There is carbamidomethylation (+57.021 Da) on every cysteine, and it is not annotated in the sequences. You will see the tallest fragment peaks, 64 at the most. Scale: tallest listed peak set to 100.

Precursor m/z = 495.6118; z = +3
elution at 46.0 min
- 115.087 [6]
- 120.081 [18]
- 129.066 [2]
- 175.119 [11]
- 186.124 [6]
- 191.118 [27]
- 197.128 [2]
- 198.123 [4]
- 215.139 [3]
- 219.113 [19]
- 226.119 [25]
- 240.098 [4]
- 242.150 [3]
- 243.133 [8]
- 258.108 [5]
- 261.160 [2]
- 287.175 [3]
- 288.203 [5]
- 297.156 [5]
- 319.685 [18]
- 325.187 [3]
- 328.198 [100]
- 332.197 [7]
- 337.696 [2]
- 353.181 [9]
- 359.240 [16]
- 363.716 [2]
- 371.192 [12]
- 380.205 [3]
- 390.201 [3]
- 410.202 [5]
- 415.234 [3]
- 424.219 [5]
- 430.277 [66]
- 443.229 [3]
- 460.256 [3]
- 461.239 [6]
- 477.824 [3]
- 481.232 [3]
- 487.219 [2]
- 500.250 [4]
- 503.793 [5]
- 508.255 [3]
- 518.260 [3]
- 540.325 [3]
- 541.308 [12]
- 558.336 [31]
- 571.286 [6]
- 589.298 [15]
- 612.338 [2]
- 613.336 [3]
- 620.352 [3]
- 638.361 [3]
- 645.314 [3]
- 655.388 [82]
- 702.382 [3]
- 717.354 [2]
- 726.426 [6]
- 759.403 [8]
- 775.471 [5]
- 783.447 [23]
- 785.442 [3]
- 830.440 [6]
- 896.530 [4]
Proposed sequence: AFLEQIGAPQAALR (0.99)
Modified residues: none; Calculated mass: 1483.8147 Da; Share of listed intensity explained: 87%; From protein: tRNA wybutosine-synthesizing protein 4 (LCMT2, O60294); Position in protein: 69-82; Observed mass: 1483.814 Da; Order taken from the database: A1-F2
Annotation:
- 115.087 [6] [unassigned]
- 120.081 [18] [F immonium]
- 129.066 [2] [int GA]
- 175.119 [11] [y1]
- 186.124 [6] [unassigned]
- 191.118 [27] [a2]
- 197.128 [2] [unassigned]
- 198.123 [4] [int PQ-CO]
- 215.139 [3] [int LE-CO]
- 219.113 [19] [b2]
- 226.119 [25] [int PQ]
- 240.098 [4] [int EQ-H2O]
- 242.150 [3] [int QI]
- 243.133 [8] [int LE]
- 258.108 [5] [int EQ]
- 261.160 [2] [int FL]
- 287.175 [3] [unassigned]
- 288.203 [5] [y2]
- 297.156 [5] [int APQ]
- 319.685 [18] [y6-NH3 2+]
- 325.187 [3] [unassigned]
- 328.198 [100] [y6 2+]
- 332.197 [7] [b3]
- 337.696 [2] [unassigned]
- 353.181 [9] [int LEQ-H2O]
- 359.240 [16] [y3]
- 363.716 [2] [y7 2+]
- 371.192 [12] [int LEQ]
- 380.205 [3] [unassigned]
- 390.201 [3] [int FLE]
- 410.202 [5] [unassigned]
- 415.234 [3] [unassigned]
- 424.219 [5] [unassigned]
- 430.277 [66] [y4]
- 443.229 [3] [b4-H2O]
- 460.256 [3] [unassigned]
- 461.239 [6] [b4]
- 477.824 [3] [unassigned]
- 481.232 [3] [unassigned]
- 487.219 [2] [unassigned]
- 500.250 [4] [unassigned]
- 503.793 [5] [unassigned]
- 508.255 [3] [unassigned]
- 518.260 [3] [int FLEQ]
- 540.325 [3] [unassigned]
- 541.308 [12] [y5-NH3]
- 558.336 [31] [y5]
- 571.286 [6] [b5-H2O]
- 589.298 [15] [b5]
- 612.338 [2] [unassigned]
- 613.336 [3] [unassigned]
- 620.352 [3] [unassigned]
- 638.361 [3] [y6-NH3]
- 645.314 [3] [unassigned]
- 655.388 [82] [y6]
- 702.382 [3] [b6]
- 717.354 [2] [unassigned]
- 726.426 [6] [y7]
- 759.403 [8] [b7]
- 775.471 [5] [unassigned]
- 783.447 [23] [y8]
- 785.442 [3] [unassigned]
- 830.440 [6] [b8]
- 896.530 [4] [y9]

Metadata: Sample organism: Homo sapiens. Digestion enzyme: trypsin. How were the ions fragmented? By HCD.